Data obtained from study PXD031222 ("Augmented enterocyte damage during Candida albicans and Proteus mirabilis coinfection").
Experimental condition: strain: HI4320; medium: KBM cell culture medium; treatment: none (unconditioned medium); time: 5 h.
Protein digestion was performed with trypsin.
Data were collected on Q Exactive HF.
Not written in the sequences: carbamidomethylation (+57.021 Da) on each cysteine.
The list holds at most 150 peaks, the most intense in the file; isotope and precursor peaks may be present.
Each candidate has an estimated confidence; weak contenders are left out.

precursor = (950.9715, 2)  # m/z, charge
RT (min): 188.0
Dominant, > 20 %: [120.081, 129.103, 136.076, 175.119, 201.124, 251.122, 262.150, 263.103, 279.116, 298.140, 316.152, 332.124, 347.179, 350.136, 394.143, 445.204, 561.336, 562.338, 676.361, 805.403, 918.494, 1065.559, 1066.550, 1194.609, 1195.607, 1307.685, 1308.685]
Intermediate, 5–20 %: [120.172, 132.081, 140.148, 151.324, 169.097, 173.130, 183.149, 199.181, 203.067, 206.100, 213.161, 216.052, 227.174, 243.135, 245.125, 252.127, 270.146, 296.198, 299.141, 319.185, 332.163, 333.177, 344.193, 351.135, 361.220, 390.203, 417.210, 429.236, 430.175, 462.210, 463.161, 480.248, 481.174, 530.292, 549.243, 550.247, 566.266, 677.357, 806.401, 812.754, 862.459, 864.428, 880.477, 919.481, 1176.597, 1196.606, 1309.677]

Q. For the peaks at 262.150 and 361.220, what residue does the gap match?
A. For a gap of 99.070, the match is valine (V), with residue mass 99.068.

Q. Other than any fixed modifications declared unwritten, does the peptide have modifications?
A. None.

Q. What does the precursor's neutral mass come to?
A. 1899.928 Da, where the mass equals 2 times (m/z − 1.00728).

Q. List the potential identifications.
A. MFDSLIEFIEDSLVSR
P(correct): 99%
Competing matches: none in contention

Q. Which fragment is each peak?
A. 120.081 = immonium F; 173.130 = internal SL-CO; 175.119 = y1; 199.181 = internal LI-CO; 201.124 = internal SL; 203.067 = internal DS; 213.161 = internal LV; 227.174 = internal LI; 243.135 = internal IE; 245.125 = y2-NH3; 251.122 = a2; 252.127 = a2 iso1; 262.150 = y2; 263.103 = internal FD; 279.116 = b2; 298.140 = internal DSL-H2O; 299.141 = internal DSL-H2O iso1; 316.152 = internal DSL; 332.124 = internal FDS-H2O; 344.193 = y3-NH3; 350.136 = internal FDS; 361.220 = y3; 390.203 = internal IEF; 394.143 = b3; 429.236 = internal DSLI; 463.161 = b4-H2O; 481.174 = b4; 561.336 = y5; 562.338 = y5 iso1; 676.361 = y6; 805.403 = y7; 806.401 = y7 iso1; 918.494 = y8; 1065.559 = y9; 1176.597 = y10-H2O; 1194.609 = y10; 1195.607 = y10 iso1; 1196.606 = y10 iso2; 1307.685 = y11; 1308.685 = y11 iso1; 1309.677 = y11 iso2

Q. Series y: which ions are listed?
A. y1, y2, y3, y5, y6, y7, y8, y9, y10 and y11.

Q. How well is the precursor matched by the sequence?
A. The error is -0.2 ppm, given a calculated m/z of 950.9717.

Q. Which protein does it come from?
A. Nucleoid occlusion factor SlmA (slmA, B4F0W5, Proteus mirabilis), residues 61 to 76.

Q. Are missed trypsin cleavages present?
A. It has none.